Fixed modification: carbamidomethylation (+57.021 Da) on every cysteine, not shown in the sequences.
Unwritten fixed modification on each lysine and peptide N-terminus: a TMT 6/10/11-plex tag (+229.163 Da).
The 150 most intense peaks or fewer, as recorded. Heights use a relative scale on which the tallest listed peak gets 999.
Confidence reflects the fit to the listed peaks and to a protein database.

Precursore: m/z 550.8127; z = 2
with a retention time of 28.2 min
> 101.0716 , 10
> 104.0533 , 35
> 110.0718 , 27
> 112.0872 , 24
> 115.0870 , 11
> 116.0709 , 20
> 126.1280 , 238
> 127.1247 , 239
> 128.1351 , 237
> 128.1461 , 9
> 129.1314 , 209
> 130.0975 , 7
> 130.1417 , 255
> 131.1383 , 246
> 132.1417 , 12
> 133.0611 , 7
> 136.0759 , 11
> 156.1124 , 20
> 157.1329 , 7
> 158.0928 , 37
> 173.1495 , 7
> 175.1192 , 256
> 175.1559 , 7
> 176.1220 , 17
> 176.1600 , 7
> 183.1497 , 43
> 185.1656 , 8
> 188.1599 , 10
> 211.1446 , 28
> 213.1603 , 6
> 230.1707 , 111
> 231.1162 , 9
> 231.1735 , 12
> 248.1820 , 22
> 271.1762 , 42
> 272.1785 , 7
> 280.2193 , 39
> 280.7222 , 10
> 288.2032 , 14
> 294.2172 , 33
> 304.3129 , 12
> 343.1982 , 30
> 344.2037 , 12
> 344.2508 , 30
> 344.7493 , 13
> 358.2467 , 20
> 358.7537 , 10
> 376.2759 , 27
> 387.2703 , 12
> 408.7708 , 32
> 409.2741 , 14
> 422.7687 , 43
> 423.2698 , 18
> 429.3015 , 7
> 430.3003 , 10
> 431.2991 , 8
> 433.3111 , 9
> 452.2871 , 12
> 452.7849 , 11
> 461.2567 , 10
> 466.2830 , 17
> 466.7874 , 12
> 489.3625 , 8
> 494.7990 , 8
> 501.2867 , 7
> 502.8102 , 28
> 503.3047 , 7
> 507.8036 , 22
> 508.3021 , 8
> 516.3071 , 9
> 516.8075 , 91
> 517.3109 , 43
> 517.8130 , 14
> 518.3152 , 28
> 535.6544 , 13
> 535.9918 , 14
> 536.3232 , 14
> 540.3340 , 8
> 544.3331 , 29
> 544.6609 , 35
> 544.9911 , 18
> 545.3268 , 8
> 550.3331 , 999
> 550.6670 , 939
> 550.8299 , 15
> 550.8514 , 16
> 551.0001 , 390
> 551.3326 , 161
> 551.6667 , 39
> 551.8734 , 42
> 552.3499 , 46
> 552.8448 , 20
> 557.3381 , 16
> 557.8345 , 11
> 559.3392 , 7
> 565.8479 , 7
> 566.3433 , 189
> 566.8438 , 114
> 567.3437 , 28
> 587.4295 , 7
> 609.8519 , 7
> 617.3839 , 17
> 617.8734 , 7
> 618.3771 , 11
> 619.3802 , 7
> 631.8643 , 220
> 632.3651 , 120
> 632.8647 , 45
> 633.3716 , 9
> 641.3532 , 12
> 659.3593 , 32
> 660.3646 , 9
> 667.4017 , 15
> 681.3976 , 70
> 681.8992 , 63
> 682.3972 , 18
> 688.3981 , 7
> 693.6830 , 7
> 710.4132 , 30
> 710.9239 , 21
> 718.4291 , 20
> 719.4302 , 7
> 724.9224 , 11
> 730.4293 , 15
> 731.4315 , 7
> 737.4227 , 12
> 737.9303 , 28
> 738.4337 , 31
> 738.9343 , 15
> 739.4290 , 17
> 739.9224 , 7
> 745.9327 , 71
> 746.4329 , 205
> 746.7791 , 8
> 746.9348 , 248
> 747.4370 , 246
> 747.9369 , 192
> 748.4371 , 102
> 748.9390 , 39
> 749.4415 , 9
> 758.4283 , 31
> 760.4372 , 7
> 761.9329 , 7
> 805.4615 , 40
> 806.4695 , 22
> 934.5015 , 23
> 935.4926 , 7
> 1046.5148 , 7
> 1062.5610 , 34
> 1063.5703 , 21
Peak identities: none
ID: unknown
Precursor neutral mass: 1099.611 Da

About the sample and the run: The analysed material came from Rattus norvegicus. Protease for the digest: trypsin. Precursors were fragmented using HCD; instrument: Q Exactive HF.